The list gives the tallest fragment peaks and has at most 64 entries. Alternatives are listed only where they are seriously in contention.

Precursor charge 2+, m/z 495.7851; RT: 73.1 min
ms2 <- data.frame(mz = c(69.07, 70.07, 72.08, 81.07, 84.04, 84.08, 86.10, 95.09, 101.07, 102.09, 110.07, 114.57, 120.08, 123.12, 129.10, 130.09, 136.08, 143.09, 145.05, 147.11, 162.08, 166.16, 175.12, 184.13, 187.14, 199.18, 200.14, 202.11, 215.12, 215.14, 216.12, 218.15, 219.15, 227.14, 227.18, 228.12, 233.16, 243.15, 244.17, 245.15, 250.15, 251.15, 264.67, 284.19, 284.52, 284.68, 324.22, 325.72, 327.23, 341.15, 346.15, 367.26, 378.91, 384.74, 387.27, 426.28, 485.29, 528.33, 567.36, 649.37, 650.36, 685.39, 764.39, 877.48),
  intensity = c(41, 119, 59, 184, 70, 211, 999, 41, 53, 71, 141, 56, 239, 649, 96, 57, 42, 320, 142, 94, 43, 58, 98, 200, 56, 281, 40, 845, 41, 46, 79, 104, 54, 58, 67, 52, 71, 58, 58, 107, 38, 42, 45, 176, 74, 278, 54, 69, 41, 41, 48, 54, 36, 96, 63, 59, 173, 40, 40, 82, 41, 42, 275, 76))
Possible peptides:
1) ILDFDLVR (confidence 0.95)
Modified residues: none
Formula: C46H75N11O13
Calculated mass: 989.5546 Da
Mass error: +1.1 ppm
From protein: inositol-3-phosphate synthase (IPS, D7FUT9)
Residues: 50-57
Protein's organism: Ectocarpus siliculosus
Residues whose order the peaks leave open: F4-D5, L6-V7
Peak labels: 175.12 (y1) | 387.27 (y3) | 649.37 (y5) | 764.39 (y6) | 877.48 (y7) | 227.18 (b2) | 199.18 (a2) | 72.08 (V immonium) | 86.10 (L/I immonium) | 120.08 (F immonium)

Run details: Derived from Ectocarpus siliculosus. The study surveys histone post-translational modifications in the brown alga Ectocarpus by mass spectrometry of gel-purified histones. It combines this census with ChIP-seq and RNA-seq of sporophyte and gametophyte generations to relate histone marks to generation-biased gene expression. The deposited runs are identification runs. Experimental condition: strain: Ec32; material: histones from isolated nuclei; extract: acid-extracted histones, SDS-PAGE gel band, protease digest. Proteins were subjected to digestion with trypsin. Instrument: Q Exactive HF-X, HCD.